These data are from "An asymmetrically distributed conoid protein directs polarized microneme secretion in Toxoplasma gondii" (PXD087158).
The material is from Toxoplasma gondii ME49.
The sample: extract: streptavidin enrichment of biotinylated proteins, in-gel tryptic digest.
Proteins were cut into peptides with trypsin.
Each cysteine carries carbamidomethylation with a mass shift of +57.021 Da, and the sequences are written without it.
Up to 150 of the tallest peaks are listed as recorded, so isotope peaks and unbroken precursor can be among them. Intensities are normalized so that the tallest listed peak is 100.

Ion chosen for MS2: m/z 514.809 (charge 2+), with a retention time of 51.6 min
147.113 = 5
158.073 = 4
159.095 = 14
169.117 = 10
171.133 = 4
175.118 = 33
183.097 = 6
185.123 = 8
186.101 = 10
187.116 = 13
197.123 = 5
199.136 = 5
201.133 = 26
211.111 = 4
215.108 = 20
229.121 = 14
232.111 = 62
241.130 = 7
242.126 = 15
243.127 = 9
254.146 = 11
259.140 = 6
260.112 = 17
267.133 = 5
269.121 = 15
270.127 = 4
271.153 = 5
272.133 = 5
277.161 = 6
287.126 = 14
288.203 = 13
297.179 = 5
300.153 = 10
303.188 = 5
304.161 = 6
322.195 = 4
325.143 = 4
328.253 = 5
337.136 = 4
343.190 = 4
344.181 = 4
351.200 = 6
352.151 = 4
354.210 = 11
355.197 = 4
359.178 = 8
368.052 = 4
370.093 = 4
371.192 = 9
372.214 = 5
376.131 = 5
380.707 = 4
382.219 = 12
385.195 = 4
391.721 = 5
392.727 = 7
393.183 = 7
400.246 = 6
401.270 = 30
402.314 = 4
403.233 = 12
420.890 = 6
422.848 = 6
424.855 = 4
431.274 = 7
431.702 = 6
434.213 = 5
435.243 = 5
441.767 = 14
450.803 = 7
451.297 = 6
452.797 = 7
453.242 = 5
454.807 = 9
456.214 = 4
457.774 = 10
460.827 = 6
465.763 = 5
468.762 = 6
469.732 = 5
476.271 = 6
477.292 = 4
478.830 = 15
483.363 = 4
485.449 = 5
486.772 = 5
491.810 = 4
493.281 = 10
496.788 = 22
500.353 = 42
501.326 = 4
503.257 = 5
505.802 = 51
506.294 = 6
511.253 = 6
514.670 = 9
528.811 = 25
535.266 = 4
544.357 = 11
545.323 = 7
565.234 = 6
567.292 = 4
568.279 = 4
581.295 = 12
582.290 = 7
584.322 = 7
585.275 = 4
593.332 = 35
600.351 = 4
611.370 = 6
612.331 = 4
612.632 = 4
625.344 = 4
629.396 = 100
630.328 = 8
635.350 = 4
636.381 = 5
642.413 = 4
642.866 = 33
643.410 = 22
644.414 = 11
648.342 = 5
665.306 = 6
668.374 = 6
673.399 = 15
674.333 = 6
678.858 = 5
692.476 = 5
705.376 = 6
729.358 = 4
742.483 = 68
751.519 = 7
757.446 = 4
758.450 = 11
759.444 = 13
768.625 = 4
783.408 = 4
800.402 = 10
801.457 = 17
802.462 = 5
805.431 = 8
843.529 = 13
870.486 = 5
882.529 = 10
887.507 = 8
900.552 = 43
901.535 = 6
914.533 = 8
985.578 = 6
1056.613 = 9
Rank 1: GAGTLEVLLR
P(correct): 99%
Modifications: none
Cleavages seen: 7 of 9
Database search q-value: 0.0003
Source protein: AMP-binding enzyme (TGME49_224890, S8F0J5)
Position in protein: 296-305
Organism: Toxoplasma gondii
Measured neutral mass: 1027.603 Da
Residues the ladder does not order: G1-A2, V7-L8
Assigned peaks: y1 at 175.12; b4-18 at 269.12; b4-18 iso1 at 270.13; y2 at 288.20; internal TLE at 344.18; y8-18^2 at 441.77; y9-18^2 at 477.29; y4 at 500.35; precursor-18^2 at 505.80; precursor-17^2 at 506.29; b6-18 at 511.25; y5 at 629.40; y6 at 742.48; y7 at 843.53; y8-18 at 882.53; y8 at 900.55